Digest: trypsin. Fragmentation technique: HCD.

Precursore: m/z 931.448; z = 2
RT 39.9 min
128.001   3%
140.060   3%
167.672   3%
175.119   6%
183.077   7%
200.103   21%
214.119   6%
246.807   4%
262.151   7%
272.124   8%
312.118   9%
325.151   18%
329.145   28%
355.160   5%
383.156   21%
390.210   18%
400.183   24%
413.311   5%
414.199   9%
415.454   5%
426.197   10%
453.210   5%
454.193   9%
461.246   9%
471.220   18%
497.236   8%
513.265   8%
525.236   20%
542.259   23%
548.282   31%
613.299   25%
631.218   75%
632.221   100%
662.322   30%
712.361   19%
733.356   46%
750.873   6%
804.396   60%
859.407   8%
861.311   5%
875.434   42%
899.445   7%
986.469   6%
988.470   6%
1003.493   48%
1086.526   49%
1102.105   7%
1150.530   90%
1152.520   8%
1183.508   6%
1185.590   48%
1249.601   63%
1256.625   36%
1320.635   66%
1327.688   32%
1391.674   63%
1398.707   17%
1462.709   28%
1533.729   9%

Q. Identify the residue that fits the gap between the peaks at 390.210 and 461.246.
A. The difference is 71.036, which corresponds to alanine (A), residue mass 71.037.

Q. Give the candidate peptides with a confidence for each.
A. AQEAAAAVM[Oxidation]QAAANSAQSR [firm]

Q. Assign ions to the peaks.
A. 175.119: y1 | 183.077: b2-17 | 200.103: b2 | 214.119: internal-AAA | 262.151: y2 | 272.124: internal-EAA | 312.118: b3-17 | 329.145: b3 | 383.156: b4-17 | 390.210: y3 | 400.183: b4 | 453.210: b5-18 | 454.193: b5-17 | 461.246: y4 | 471.220: b5 | 525.236: b6-17 | 542.259: b6 | 548.282: y5 | 613.299: b7 | 662.322: y6 | 712.361: b8 | 733.356: y7 | 804.396: y8 | 859.407: b9 | 875.434: y9 | 899.445: precursor-64^2 | 986.469: y10-17 | 1003.493: y10 | 1086.526: y11-64 | 1150.530: y11 | 1249.601: y12 | 1320.635: y13 | 1391.674: y14 | 1398.707: y15-64 | 1462.709: y15

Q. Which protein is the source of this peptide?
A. AT-rich interactive domain-containing protein 1B (ARID1B, Q8NFD5), residues 1012 to 1030.